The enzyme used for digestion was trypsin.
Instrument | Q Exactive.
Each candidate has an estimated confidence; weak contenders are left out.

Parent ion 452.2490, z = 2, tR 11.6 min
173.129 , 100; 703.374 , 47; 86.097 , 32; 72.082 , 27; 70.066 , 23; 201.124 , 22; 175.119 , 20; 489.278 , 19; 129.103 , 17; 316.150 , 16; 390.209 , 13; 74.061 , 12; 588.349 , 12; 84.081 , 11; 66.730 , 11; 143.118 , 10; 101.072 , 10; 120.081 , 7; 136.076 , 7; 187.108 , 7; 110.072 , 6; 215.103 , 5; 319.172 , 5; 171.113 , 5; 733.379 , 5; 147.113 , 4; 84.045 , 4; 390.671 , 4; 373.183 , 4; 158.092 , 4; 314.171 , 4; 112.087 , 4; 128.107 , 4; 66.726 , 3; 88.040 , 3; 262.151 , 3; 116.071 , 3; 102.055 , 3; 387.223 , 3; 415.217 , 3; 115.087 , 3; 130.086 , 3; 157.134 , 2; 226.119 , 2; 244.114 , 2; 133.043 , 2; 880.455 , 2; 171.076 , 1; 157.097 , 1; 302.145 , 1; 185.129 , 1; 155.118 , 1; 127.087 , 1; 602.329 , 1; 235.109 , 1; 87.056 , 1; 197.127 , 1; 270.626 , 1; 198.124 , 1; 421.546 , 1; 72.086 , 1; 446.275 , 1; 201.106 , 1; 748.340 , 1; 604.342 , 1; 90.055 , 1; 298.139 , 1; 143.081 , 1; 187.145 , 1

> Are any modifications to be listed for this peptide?
Negative.

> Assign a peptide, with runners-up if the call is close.
1. TVDVVAGSR, probability 99%

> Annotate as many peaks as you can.
175.119 -> y1, 262.151 -> y2, 319.172 -> y3, 390.209 -> y4, 489.278 -> y5, 588.349 -> y6, 703.374 -> y7, 201.124 -> b2, 316.150 -> b3, 415.217 -> b4, 158.092 -> y1-17, 302.145 -> y3-17, 373.183 -> y4-17, 298.139 -> b3-18, 74.061 -> a1, 173.129 -> a2, 387.223 -> a4, 143.118 -> internal VA-28, 171.113 -> internal VA, 187.108 -> internal VD-28, 215.103 -> internal VD, 314.171 -> internal VDV, 72.082 -> imm. V, 88.040 -> imm. D, 112.087 -> imm. R-17

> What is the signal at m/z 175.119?
m/z: 175.119 | Ion: y1 | Description: the last residue (R), charge 1+